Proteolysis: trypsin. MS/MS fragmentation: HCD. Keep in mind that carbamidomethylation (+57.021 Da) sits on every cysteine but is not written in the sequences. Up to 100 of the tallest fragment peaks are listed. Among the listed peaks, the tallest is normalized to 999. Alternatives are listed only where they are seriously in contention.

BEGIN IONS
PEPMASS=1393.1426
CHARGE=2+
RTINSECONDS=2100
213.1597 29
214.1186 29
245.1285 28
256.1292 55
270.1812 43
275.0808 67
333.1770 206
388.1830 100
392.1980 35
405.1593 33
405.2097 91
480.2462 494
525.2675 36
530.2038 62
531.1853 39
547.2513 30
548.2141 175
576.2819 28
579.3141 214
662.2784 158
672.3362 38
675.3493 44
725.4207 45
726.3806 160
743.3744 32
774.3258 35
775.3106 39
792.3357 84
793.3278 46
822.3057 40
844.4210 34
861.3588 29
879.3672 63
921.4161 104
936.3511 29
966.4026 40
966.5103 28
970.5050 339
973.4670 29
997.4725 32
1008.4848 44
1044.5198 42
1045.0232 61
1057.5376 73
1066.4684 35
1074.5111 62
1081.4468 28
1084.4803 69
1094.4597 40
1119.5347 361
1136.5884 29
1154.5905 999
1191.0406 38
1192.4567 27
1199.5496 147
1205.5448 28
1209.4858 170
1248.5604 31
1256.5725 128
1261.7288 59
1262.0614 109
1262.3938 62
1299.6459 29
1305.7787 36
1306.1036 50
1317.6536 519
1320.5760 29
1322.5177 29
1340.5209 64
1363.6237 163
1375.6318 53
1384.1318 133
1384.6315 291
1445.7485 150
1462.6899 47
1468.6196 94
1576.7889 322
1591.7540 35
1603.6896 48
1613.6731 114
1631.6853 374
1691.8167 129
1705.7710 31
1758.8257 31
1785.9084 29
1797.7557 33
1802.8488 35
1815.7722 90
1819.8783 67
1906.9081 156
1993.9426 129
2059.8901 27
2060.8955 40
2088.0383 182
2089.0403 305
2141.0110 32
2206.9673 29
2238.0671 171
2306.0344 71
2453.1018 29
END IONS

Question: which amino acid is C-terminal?
The residue is lysine (K).

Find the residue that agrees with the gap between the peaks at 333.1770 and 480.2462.
Gap of 147.0692 observed, consistent with residue mass 147.0684 for phenylalanine (F).

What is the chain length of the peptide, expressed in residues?
It has 24 residues.

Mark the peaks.
y3 = 333.1770, y4 = 480.2462, y5 = 579.3141, y6 = 726.3806, y8 = 970.5050, y9 = 1057.5376, y10 = 1154.5905, y11 = 1317.6536, y12 = 1445.7485, y13 = 1576.7889, y14 = 1691.8167, y15 = 1819.8783, y16 = 1906.9081, y17 = 1993.9426, y17^2 = 997.4725, y18 = 2141.0110, y19 = 2238.0671, y19^2 = 1119.5347, y20^2 = 1199.5496, y21^2 = 1256.5725, y22^2 = 1306.1036, b4 = 388.1830, b5 = 548.2141, b7 = 792.3357, b8 = 879.3672, b9 = 966.4026, b10 = 1094.4597, b11 = 1209.4858, b12 = 1340.5209, b13 = 1468.6196, b14 = 1631.6853, b16 = 1815.7722, b18 = 2059.8901, b19 = 2206.9673, b20 = 2306.0344, b21 = 2453.1018, y10-H2O = 1136.5884, y11-H2O = 1299.6459, y15-NH3 = 1802.8488, y20-NH3^2 = 1191.0406, b3-H2O = 256.1292, b5-H2O = 530.2038, b5-NH3 = 531.1853, b7-H2O = 774.3258, b7-NH3 = 775.3106, b8-H2O = 861.3588, b11-NH3 = 1192.4567, b12-H2O = 1322.5177, b14-H2O = 1613.6731, b16-H2O = 1797.7557, a10 = 1066.4684, a14 = 1603.6896, prec-H2O^2 = 1384.1318, prec-NH3^2 = 1384.6315, internal-VN = 214.1186, internal-PF = 245.1285, internal-NC = 275.0808, internal-PFF = 392.1980, internal-CPF = 405.1593, internal-PFSSQ = 547.2513, internal-PSPFF = 576.2819, internal-PFSSQD = 662.2784, internal-PSPFFV = 675.3493, b18+i = 2060.8955

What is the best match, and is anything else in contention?
- SSVNCPFSSQDMKYPSPFFVFGEK | almost certain, 99%

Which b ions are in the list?
b4, b5, b7, b8, b9, b10, b11, b12, b13, b14, b16, b18, b19, b20 and b21.

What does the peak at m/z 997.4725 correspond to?
The signal at m/z 997.4725 is annotated y17^2: the last 17 residues (SSQDMKYPSPFFVFGEK), charge 2+.

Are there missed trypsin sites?
The enzyme failed to cut after K13, giving a count of 1.

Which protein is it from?
ATP-dependent RNA helicase A (DHX9, Q08211), residues 1025 to 1048.